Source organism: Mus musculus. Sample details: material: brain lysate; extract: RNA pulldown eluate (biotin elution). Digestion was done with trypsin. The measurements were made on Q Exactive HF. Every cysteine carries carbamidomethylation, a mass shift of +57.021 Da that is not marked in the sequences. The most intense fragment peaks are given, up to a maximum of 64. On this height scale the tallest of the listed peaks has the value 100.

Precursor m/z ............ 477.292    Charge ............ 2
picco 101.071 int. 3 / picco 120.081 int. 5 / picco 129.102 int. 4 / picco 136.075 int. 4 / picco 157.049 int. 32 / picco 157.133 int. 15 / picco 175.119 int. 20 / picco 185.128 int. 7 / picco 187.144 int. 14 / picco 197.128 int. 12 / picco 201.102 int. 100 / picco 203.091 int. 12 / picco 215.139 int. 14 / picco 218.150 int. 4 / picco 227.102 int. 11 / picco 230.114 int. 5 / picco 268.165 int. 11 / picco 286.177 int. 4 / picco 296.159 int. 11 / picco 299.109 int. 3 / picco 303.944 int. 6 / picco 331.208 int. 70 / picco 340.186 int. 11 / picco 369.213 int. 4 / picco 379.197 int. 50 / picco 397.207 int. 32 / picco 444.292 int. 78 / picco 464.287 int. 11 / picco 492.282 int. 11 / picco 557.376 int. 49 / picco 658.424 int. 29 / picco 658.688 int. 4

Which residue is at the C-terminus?
That is arginine (R).

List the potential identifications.
(-17.03)-QALTLLGVR - 99%

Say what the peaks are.
101.071,Imm-Q
157.133,internal-AL-CO
175.119,y(1)
185.128,internal-AL
187.144,internal-LT-CO
197.128,internal-LT-H2O
215.139,internal-LT
268.165,a(3)
286.177,internal-ALT
296.159,b(3)
331.208,y(3)
369.213,a(4)
379.197,b(4)-H2O
397.207,b(4)
444.292,y(4)
492.282,b(5)-H2O
557.376,y(5)
658.424,y(6)

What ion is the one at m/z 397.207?
m/z 397.207: b(4), the first 4 residues (QALT), charge 1+.